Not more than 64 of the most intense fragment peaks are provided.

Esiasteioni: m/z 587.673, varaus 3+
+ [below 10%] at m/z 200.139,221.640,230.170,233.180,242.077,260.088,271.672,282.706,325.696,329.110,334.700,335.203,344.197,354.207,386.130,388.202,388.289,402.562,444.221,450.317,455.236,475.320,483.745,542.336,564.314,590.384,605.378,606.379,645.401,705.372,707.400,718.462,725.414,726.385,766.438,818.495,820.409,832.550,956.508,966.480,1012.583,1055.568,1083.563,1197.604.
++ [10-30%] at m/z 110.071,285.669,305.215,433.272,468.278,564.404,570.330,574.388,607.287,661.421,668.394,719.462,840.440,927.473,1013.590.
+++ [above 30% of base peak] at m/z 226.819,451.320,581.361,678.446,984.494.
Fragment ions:
242.08,internal-SGD-H2O
260.09,internal-SGD
282.71,y2²⁺
305.22,whole tag
451.32,y1
468.28,b1
564.40,y2
581.36,b2
661.42,y3-NH3
668.39,b3
678.45,y3
707.40,b4-H2O
725.41,b4
840.44,b5
927.47,b6
966.48,b7-H2O
984.49,b7
1055.57,a8
1083.56,b8
1197.60,b9
Best candidate: (tmtpro)-YLSGDSGVNIK(tmtpro)
Posterior probability: 99%
PTMs: a TMTpro tag on the N-terminus and a TMTpro tag on K11 | Calculated monoisotopic mass: 1759.9965 Da | Intensity explained: 56% | From protein: Uncharacterized protein (Bd2680, Q6MJT8) | Protein positions: 706-716 | Organism: Bdellovibrio bacteriovorus

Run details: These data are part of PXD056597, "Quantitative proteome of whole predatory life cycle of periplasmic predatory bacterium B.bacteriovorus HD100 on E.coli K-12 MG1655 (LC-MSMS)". The analysed material came from Bdellovibrio bacteriovorus HD100. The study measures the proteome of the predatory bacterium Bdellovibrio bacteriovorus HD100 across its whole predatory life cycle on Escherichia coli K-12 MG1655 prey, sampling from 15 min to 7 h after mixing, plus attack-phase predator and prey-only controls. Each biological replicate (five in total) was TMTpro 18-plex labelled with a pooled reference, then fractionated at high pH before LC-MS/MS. Recorded for this sample: strain: HD100 and K-12 MG1655; material: cell pellet; genotype: wild type; medium: Ca/HEPES buffer. The peptides come from proteins digested with trypsin. Instrument of acquisition: Orbitrap Fusion Lumos.